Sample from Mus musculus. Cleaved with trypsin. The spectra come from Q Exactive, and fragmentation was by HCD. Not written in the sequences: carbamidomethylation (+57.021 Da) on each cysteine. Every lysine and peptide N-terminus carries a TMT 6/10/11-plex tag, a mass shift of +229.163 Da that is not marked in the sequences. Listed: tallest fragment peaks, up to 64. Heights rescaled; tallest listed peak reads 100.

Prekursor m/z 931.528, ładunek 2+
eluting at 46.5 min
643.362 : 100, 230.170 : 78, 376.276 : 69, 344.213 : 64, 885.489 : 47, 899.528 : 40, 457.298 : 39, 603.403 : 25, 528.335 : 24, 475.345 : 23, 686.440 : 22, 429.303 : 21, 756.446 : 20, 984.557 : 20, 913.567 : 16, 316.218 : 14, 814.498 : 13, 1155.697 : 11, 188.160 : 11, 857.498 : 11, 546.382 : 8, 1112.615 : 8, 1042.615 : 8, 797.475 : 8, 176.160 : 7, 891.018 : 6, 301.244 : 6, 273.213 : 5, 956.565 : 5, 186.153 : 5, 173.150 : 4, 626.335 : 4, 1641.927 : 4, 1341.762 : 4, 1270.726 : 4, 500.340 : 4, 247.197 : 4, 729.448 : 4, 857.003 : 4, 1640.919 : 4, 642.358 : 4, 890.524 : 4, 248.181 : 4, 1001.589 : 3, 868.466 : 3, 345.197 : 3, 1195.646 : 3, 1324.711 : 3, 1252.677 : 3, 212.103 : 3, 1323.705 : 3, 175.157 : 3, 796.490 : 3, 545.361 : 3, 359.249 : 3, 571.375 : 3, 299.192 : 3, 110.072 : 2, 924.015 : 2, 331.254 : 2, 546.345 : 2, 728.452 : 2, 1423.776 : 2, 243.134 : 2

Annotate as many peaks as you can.
376.276 = y1 +K | 475.345 = y2 +V | 546.382 = y3 +A | 603.403 = y4 +G | 344.213 = b1 +N | 457.298 = b2 +L | 528.335 = b3 +A | 643.362 = b4 +D | 756.446 = b5 +L | 885.489 = b6 +E | 984.557 = b7 +V | 1112.615 = b8 +Q | 359.249 = y1-NH3 | 686.440 = y5-CH4SO | 814.498 = y6-CH4SO | 913.567 = y7-CH4SO | 1042.615 = y8-CH4SO | 1155.697 = y9-CH4SO | 1270.726 = y10-CH4SO | 1341.762 = y11-CH4SO | 626.335 = b4-NH3 | 868.466 = b6-NH3 | 1195.646 = b9-CH4SO | 1252.677 = b10-CH4SO | 1323.705 = b11-CH4SO | 316.218 = a1 | 429.303 = a2 | 500.340 = a3 | 728.452 = a5 | 857.498 = a6 | 956.565 = a7 | 899.528 = parent-CH4SO^2+ | 243.134 = internal-LE | 230.170 = whole tag | 1324.711 = b11-CH4SO isotope

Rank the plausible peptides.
{"NLADLEVQM(ox)GAVK": "near certain"}

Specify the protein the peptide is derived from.
ATP-binding cassette sub-family C member 9 (Abcc9, P70170), residues 1265 to 1277.

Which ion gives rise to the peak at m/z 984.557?
The ion b7 gives the peak at m/z 984.557; it corresponds to the first 7 residues (NLADLEV), charge 1+.

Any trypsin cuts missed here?
No.

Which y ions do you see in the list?
y1, y2, y3 and y4.